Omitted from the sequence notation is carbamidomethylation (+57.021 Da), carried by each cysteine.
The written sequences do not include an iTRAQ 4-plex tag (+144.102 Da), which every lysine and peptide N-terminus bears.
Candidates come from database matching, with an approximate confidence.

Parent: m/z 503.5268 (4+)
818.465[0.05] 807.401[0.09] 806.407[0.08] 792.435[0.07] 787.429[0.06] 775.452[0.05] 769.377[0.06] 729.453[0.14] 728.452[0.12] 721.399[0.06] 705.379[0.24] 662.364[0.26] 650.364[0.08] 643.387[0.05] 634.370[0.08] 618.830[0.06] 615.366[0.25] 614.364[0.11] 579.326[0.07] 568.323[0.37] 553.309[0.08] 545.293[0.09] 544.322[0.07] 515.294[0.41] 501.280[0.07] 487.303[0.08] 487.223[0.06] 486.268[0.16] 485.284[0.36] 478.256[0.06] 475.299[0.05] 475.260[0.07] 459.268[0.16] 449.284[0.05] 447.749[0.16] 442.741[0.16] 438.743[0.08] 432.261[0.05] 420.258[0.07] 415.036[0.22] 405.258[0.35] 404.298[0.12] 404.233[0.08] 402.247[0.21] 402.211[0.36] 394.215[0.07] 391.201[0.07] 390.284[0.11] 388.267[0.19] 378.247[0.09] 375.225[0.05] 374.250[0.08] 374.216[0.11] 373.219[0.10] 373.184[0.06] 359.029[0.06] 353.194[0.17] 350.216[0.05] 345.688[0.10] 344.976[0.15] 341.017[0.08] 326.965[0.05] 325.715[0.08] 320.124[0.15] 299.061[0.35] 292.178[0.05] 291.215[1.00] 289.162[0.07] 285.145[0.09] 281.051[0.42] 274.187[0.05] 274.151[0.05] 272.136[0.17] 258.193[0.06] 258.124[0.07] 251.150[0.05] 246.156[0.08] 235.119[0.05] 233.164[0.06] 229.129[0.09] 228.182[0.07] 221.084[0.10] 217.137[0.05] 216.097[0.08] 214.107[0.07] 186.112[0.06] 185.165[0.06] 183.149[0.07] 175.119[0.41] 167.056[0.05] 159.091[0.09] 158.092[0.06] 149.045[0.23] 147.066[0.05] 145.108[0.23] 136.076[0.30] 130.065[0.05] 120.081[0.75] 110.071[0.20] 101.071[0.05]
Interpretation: EGAIFLFGDVIHYGGK
Certainty: secure, 99%
PTMs: only the fixed ones; Monoisotopic mass: 2010.0818 Da; Backbone bonds with an ion: 12 of 15; Protein: Maestro heat-like repeat family member 4 (Mroh4, G3X8W1); Precursor neutral mass: 2010.078 Da; Order taken from the database: G2-A3, G8-D9
Assigned peaks: 291.215 y_1, 120.081 imm(F), 515.294 b_4, 568.323 y_4, 402.211 b_3, 405.258 y_3, 136.076 imm(Y), 662.364 b_5, 705.379 y_5, 145.108 intact tag, 110.071 imm(H), 353.194 y_5(2+), 459.268 y_7(2+), 320.124 int FGD, 374.216 a_3, 545.293 y_9(2+), 487.303 a_4, 634.370 a_5, 246.156 a_1, 618.830 y_10(2+), 818.465 y_6, 274.187 y_1-NH3, 350.216 int VIH, 274.151 b_1, 775.452 b_6

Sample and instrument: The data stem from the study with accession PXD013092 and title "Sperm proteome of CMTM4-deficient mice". Sample from Mus musculus. The sample: material: sperm; itraq mix: Cmtm4 knockout and wild type. Digestion protease: trypsin. Run on Q Exactive.